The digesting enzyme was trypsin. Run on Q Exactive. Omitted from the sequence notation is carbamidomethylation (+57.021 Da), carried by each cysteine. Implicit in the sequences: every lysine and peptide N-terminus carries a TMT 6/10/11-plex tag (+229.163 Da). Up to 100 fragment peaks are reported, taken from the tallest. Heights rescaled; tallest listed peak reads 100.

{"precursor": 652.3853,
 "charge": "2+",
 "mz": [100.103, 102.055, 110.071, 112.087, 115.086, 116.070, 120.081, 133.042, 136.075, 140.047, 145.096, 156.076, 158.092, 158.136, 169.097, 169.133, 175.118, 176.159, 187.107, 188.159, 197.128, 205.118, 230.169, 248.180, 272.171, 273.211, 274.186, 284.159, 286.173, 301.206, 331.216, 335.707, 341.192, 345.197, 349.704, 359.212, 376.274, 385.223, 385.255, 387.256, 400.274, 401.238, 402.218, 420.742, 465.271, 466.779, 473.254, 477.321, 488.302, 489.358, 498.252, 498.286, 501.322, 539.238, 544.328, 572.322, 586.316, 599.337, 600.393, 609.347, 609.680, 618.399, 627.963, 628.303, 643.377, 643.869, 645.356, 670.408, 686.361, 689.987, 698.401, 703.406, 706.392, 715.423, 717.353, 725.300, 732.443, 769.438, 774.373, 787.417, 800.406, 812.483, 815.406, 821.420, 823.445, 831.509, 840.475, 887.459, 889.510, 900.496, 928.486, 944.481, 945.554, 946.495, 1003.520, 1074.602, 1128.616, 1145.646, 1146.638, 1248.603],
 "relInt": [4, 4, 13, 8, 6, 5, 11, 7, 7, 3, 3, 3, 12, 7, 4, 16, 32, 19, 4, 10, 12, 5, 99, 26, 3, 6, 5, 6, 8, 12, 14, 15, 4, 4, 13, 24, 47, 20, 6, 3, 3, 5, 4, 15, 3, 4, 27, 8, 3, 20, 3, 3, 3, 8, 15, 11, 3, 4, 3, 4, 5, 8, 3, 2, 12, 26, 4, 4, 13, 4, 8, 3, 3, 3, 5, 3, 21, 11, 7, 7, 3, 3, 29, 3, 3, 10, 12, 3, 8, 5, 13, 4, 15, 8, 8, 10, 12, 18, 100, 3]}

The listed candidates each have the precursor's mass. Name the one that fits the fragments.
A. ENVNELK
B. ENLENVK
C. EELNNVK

A

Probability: 0.98
Identified fragments:
- 376.27: y1
- 489.36: y2
- 618.40: y3
- 732.44: y4
- 831.51: y5
- 945.55: y6
- 359.21: b1
- 473.25: b2
- 572.32: b3
- 686.36: b4
- 815.41: b5
- 928.49: b6
- 600.39: y3-H2O
- 715.42: y4-NH3
- 331.22: a1
- 544.33: a3
- 900.50: a6
- 643.38: parent-H2O++
- 643.87: parent-NH3++
- 102.06: E immonium
- 230.17: cleaved tag